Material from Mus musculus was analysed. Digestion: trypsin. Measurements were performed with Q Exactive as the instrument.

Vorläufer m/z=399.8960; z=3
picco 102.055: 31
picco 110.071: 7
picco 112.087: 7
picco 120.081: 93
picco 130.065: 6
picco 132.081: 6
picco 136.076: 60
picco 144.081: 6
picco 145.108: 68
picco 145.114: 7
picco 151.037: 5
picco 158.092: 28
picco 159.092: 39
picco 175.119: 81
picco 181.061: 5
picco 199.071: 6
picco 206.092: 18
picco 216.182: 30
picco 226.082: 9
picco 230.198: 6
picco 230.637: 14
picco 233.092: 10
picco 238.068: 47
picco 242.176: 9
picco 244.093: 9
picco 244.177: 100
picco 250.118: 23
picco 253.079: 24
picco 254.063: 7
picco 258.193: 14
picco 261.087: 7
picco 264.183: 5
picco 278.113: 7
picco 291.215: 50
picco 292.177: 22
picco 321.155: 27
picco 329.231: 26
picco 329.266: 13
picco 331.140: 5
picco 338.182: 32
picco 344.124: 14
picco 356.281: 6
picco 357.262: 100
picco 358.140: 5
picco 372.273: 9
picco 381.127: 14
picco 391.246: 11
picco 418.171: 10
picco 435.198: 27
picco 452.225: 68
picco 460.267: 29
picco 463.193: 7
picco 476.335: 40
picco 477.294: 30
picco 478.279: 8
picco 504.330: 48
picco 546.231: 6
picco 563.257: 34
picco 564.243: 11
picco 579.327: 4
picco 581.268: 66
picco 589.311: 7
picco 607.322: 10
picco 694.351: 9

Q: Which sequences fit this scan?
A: (+144.10)-VIFLENYR (confident)

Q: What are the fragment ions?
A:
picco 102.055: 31 immonium E
picco 110.071: 7 ?
picco 112.087: 7 immonium R-17
picco 120.081: 93 immonium F
picco 130.065: 6 ?
picco 132.081: 6 ?
picco 136.076: 60 immonium Y
picco 144.081: 6 ?
picco 145.108: 68 cleaved tag
picco 145.114: 7 ?
picco 151.037: 5 ?
picco 158.092: 28 y1-17
picco 159.092: 39 ?
picco 175.119: 81 y1
picco 181.061: 5 ?
picco 199.071: 6 ?
picco 206.092: 18 ?
picco 216.182: 30 a1
picco 226.082: 9 internal EN-18
picco 230.198: 6 ?
picco 230.637: 14 ?
picco 233.092: 10 ?
picco 238.068: 47 ?
picco 242.176: 9 ?
picco 244.093: 9 internal EN
picco 244.177: 100 b1
picco 250.118: 23 internal NY-28
picco 253.079: 24 ?
picco 254.063: 7 ?
picco 258.193: 14 ?
picco 261.087: 7 ?
picco 264.183: 5 ?
picco 278.113: 7 internal NY
picco 291.215: 50 ?
picco 292.177: 22 ?
picco 321.155: 27 y2-17
picco 329.231: 26 ?
picco 329.266: 13 a2
picco 331.140: 5 ?
picco 338.182: 32 y2
picco 344.124: 14 ?
picco 356.281: 6 ?
picco 357.262: 100 b2
picco 358.140: 5 ?
picco 372.273: 9 ?
picco 381.127: 14 ?
picco 391.246: 11 ?
picco 418.171: 10 ?
picco 435.198: 27 y3-17
picco 452.225: 68 y3
picco 460.267: 29 ?
picco 463.193: 7 ?
picco 476.335: 40 a3
picco 477.294: 30 ?
picco 478.279: 8 ?
picco 504.330: 48 b3
picco 546.231: 6 ?
picco 563.257: 34 y4-18
picco 564.243: 11 y4-17
picco 579.327: 4 ?
picco 581.268: 66 y4
picco 589.311: 7 ?
picco 607.322: 10 ?
picco 694.351: 9 y5

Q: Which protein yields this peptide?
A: Glycogen phosphorylase, muscle form (Pygm, Q9WUB3), residues 643 to 650; the same sequence is also encoded elsewhere (other genes: 3).